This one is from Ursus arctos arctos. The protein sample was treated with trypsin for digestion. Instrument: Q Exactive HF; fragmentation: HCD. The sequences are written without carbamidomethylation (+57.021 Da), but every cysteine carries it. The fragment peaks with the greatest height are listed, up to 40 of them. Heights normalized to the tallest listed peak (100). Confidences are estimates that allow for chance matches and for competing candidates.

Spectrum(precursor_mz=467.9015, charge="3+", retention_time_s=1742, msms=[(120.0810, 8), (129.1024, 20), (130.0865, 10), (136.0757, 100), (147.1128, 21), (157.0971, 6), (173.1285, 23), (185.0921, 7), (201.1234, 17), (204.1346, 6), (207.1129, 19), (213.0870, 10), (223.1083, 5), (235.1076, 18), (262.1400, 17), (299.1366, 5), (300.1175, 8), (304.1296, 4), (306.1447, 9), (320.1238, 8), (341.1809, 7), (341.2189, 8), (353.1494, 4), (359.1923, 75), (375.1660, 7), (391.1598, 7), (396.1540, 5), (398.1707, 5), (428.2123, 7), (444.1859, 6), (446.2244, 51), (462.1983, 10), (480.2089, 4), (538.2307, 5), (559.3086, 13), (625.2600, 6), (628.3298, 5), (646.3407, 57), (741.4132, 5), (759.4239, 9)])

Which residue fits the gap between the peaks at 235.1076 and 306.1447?
Delta = 71.0371; match: alanine (A) (residue mass 71.0371).

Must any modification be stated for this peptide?
No reportable modification.

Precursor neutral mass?
By the relation M = (m/z − 1.00728) × 3, M is 1400.683 Da.

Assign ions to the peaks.
147.1128 -> y1 +K | 262.1400 -> y2 +D | 359.1923 -> y3 +P | 446.2244 -> y4 +S | 559.3086 -> y5 +L | 646.3407 -> y6 +S | 759.4239 -> y7 +L | 235.1076 -> b2 +YA | 306.1447 -> b3 +A | 480.2089 -> b5 +SS | 129.1024 -> y1-H2O | 130.0865 -> y1-NH3 | 341.1809 -> y3-H2O | 428.2123 -> y4-H2O | 628.3298 -> y6-H2O | 741.4132 -> y7-H2O | 375.1660 -> b4-H2O | 462.1983 -> b5-H2O | 625.2600 -> b6-H2O | 207.1129 -> a2 | 157.0971 -> internal-SP-CO | 173.1285 -> internal-LS-CO | 185.0921 -> internal-SP | 201.1234 -> internal-LS | 213.0870 -> internal-PD | 300.1175 -> internal-SPD | 136.0757 -> Imm-Y

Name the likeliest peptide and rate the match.
1. YAASSYLSLSPDK (confidence 99%)

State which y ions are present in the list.
y1, y2, y3, y4, y5, y6 and y7.